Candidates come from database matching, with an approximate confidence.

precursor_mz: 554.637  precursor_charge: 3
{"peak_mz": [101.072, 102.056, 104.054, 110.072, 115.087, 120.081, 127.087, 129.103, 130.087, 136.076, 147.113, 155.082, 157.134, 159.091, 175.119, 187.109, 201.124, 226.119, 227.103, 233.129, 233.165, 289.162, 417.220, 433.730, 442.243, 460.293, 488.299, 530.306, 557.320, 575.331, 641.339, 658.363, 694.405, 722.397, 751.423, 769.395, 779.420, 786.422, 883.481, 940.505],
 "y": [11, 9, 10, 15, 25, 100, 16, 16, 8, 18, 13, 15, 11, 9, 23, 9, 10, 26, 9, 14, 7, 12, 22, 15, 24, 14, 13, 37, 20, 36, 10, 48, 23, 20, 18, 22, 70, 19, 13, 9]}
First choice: RFALSFGPQQLQNR
Reliability: almost certain
Intensity explained: 77%
Backbone bonds with an ion: 10 of 13
From protein: Cohesin subunit SA-3 (STAG3, Q9UJ98)
Species: Homo sapiens
Precursor neutral mass: 1660.889 Da
Residues the ladder does not order: R1-L4
Labelled peaks: 101.072 is imm Q; 120.081 is imm F; 127.087 is internal GP-CO; 155.082 is internal GP; 175.119 is y1; 201.124 is internal LS; 226.119 is internal PQ; 289.162 is y2; 417.220 is y3; 433.730 is y7-NH3 2+; 442.243 is y7 2+; 488.299 is b4; 530.306 is y4; 557.320 is b5-H2O; 575.331 is b5; 641.339 is y5-NH3; 658.363 is y5; 694.405 is a6; 722.397 is b6; 751.423 is a7; 769.395 is y6-NH3; 779.420 is b7; 786.422 is y6; 883.481 is y7; 940.505 is y8

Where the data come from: Origin (species): Homo sapiens. Sample conditions: material: cell line; strain: IGROV1CP. Proteins were proteolysed with trypsin. Fragmentation type: HCD.